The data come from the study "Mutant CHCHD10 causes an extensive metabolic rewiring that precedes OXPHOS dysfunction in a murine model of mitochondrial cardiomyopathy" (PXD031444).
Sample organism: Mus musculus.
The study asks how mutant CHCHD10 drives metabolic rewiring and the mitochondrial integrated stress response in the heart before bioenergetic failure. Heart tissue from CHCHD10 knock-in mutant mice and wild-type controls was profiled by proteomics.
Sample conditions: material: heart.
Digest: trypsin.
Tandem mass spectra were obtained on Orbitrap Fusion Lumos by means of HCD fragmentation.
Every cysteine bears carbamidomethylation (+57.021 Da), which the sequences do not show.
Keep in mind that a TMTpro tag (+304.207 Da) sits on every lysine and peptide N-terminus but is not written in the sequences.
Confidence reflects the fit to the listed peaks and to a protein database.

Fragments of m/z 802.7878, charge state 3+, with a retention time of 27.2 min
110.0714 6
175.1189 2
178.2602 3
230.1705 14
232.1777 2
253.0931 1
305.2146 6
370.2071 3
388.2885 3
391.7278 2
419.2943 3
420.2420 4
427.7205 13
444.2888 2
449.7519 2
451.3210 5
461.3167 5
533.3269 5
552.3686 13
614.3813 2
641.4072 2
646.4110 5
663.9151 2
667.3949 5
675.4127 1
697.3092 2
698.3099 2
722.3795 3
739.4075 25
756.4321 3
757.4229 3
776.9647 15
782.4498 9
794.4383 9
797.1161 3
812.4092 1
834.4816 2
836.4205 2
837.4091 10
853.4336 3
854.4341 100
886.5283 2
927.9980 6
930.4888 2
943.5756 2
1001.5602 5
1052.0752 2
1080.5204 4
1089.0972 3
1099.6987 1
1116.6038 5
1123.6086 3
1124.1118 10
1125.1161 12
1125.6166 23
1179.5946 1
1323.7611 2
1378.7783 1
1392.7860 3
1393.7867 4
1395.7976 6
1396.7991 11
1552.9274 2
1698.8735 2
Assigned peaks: y1 at 451.32, y2 at 552.37, y3 at 667.39, y4 at 1099.70, y5++ at 614.38, y6++ at 663.92, y8 at 1552.93, y8++ at 776.96, y9++ at 834.48, b1 at 461.32, b3 at 739.41, b3++ at 370.21, b4 at 854.43, b4++ at 427.72, b6 at 1080.52, b7 at 1179.59, b10++ at 928.00, b3-NH3 at 722.38, b4-H2O at 836.42, b4-NH3 at 837.41, prec-NH3+++ at 797.12, PEVQK internal at 886.53, PEVQKD internal at 1001.56, intact tag at 305.21
Peptide candidates:
  RYDDPEVQKDTK [firm]
Modifications: only the fixed ones
Elemental formula: C87[13C]21H175N21[15N]6O33
Error: +1.8 ppm
Backbone bonds with an ion: 9 of 11
Protein's organism: Mus musculus
Neutral mass: 2405.342 Da
Residues whose order the peaks leave open: Y2-D3, P5-E6